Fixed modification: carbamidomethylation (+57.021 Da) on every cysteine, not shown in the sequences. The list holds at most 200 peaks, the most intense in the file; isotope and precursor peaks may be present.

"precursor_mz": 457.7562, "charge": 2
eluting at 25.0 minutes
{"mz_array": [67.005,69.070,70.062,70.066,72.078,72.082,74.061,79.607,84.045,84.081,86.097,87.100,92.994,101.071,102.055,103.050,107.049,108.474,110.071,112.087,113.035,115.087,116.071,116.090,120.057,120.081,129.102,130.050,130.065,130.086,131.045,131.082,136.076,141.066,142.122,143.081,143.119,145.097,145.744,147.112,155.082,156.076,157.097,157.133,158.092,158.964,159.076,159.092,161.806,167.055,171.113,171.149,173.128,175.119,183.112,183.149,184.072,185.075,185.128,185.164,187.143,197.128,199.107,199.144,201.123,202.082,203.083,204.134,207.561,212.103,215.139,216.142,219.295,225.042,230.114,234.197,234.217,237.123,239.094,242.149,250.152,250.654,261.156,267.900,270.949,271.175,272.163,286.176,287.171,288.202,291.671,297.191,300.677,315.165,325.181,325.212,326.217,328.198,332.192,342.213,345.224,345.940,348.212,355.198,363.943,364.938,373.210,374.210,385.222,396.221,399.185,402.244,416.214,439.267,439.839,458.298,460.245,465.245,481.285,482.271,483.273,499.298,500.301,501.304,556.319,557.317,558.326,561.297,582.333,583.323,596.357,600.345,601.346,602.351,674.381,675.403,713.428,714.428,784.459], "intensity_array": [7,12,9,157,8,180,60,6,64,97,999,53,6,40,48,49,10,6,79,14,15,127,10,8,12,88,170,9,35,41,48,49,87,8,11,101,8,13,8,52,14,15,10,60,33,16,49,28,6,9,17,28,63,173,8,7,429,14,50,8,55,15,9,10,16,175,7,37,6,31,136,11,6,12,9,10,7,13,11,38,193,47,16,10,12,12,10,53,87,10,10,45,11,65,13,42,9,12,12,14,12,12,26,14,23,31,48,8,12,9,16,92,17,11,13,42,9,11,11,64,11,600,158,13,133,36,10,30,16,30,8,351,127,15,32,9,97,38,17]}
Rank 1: (+43.01)-SAITPGGLR
ID confidence: high
Chemical formula: C38H67N13O13
Theoretical neutral mass: 913.4981 Da
Intensity explained: 65%
Bond coverage: 8 of 8
Protein match: Serine hydroxymethyltransferase, mitochondrial (SHMT2, P34897)
Order not fixed by the main ion series: none
Ion assignments: 175.119 y1, 288.202 y2, 345.224 y3, 402.244 y4, 499.298 y5, 250.152 y5++, 600.345 y6, 300.677 y6++, 713.428 y7, 784.459 y8, 131.045 b1, 202.082 b2, 315.165 b3, 416.214 b4, 158.092 y1-NH3, 271.175 y2-NH3, 328.198 y3-NH3, 385.222 y4-NH3, 482.271 y5-NH3, 582.333 y6-H2O, 583.323 y6-NH3, 291.671 y6-H2O++, 348.212 y7-H2O++, 184.072 b2-H2O, 103.050 a1, 287.171 a3, 143.119 int GL-CO, 155.082 int PG, 157.133 int AI-CO, 171.113 int GL, 185.128 int AI, 187.143 int IT-CO, 197.128 int IT-H2O, 199.107 int TP, 212.103 int PGG, 215.139 int IT, 286.176 int AIT, 70.066 P immonium, 74.061 T immonium, 86.097 L/I immonium, 112.087 R-NH3 immonium, 87.100 L/I immonium M+1, 185.075 b2-H2O M+1, 203.083 b2 M+1, 216.142 int IT M+1, 250.654 y5++ M+1, 483.273 y5-NH3 M+1, 500.301 y5 M+1, 501.304 y5 M+2, 601.346 y6 M+1, 602.351 y6 M+2, 714.428 y7 M+1

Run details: organism=Homo sapiens. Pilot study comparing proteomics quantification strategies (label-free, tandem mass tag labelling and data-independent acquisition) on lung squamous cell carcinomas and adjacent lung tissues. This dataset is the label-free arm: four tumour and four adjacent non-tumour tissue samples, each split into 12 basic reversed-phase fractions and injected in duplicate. Sample details: material: lung tissue; clinical group: lung squamous cell carcinoma tumor; method: label-free LC-MS/MS, Q Exactive, basic reversed-phase fractionation; fraction: bRPLC fraction 07. Peptides were produced with trypsin as the protease. Fragmentation | HCD.